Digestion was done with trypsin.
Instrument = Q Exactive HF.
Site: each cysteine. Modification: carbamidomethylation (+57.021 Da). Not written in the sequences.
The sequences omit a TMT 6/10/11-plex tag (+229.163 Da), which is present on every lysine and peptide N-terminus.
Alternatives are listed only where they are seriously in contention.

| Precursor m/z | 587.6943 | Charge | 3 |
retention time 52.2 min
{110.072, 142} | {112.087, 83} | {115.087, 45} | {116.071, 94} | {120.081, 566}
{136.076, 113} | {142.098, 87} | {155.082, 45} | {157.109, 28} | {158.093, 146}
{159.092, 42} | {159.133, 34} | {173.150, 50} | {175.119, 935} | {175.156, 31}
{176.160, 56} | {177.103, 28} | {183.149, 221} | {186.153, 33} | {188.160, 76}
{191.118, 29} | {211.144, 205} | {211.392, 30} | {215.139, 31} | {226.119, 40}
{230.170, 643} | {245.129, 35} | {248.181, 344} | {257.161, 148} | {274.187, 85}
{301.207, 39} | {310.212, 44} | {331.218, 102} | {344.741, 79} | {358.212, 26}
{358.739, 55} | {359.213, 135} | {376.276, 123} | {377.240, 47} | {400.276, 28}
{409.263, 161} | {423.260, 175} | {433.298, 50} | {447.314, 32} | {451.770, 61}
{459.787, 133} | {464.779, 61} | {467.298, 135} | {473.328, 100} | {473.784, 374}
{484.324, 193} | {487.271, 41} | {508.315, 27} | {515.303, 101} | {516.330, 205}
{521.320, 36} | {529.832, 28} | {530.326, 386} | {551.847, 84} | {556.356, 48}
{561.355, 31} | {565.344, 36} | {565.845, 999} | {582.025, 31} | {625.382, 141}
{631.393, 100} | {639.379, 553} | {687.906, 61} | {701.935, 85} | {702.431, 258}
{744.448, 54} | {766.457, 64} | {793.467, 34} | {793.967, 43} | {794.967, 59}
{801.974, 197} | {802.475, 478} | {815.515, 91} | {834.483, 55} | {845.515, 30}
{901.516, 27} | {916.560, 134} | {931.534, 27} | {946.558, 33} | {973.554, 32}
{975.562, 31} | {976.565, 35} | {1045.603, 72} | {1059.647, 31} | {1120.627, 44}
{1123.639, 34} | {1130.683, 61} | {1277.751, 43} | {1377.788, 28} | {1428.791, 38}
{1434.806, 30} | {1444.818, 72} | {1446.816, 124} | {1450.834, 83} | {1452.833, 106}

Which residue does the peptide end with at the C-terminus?
Arginine (R).

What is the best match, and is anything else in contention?
EKETIAFPIVR (0.99)

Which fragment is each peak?
112.087  R-NH3 immonium
120.081  F immonium
157.109  y(1)-H2O
158.093  y(1)-NH3
175.119  y(1)
183.149  internal PI-CO
211.144  internal PI
215.139  internal TI
230.170  intact tag
245.129  internal FP
257.161  y(2)-NH3
274.187  y(2)
310.212  internal PIV
331.218  a(1)
358.212  internal FPI
358.739  b(2)++
359.213  b(1)
423.260  b(3)++
464.779  b(4)-H2O++
467.298  y(4)-NH3
473.784  b(4)++
484.324  y(4)
521.320  b(5)-H2O++
530.326  b(5)++
565.845  b(6)++
631.393  y(5)
639.379  b(7)++
687.906  b(8)++
701.935  y(10)++
702.431  y(6)
744.448  b(9)++
815.515  y(7)
845.515  b(3)
916.560  y(8)
946.558  b(4)
1045.603  y(9)
1059.647  b(5)
1130.683  b(6)
1277.751  b(7)

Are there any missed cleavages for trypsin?
1 skipped, after K2.

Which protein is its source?
Carboxyl-terminal-processing protease (Synpcc7942_0712, Q31QC5), residues 193 to 203.

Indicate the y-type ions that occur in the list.
y1, y2, y4, y5, y6, y7, y8, y9 and y10.

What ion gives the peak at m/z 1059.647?
What appears at m/z 1059.647 is b(5), namely the first 5 residues (EKETI), charge 1+.